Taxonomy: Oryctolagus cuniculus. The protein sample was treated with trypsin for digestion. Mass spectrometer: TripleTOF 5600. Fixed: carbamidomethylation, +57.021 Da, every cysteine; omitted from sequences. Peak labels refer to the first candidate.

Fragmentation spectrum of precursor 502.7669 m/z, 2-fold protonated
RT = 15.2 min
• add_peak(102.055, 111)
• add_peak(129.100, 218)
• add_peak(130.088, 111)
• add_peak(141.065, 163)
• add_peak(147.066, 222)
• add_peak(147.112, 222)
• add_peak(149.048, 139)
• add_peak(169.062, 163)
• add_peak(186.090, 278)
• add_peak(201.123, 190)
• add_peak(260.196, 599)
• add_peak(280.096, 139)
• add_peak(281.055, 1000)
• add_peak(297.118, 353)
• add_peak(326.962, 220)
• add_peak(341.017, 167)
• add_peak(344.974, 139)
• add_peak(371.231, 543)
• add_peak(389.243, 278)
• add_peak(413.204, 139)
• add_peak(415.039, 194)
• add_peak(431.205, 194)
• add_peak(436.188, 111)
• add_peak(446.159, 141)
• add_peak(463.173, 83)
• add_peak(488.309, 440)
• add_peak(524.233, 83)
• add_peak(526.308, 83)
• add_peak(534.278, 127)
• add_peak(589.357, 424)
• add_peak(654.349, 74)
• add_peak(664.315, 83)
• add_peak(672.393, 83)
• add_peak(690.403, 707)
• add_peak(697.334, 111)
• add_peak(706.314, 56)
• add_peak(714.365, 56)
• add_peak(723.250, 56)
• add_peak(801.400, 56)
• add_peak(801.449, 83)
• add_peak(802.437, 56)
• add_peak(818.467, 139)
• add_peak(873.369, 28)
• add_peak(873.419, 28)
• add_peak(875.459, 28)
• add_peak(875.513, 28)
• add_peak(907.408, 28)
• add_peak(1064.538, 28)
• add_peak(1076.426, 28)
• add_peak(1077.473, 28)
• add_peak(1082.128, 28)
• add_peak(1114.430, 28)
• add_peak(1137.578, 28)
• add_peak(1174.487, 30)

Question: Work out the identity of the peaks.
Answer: {"y1 +K": 147.112, "y2 +L": 260.196, "y3 +E": 389.243, "y4 +V": 488.309, "y5 +T": 589.357, "y6 +T": 690.403, "y7 +Q": 818.467, "y1-NH3": 130.088, "y3-H2O": 371.231, "y6-H2O": 672.393, "y7-NH3": 801.449, "b2-H2O": 169.062, "b3-H2O": 297.118, "a1": 102.055, "int. TV": 201.123}

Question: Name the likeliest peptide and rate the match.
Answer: EGQTTVELK
Match confidence: 99%

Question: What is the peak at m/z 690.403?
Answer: At m/z 690.403 the ion is y6, which denotes the last 6 residues (TTVELK), charge 1+.

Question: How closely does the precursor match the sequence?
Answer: Theoretical m/z = 502.7666, thus error = +0.7 ppm.

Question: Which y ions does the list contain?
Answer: y1, y2, y3, y4, y5, y6 and y7.

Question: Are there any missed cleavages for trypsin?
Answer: Missed cleavages: none.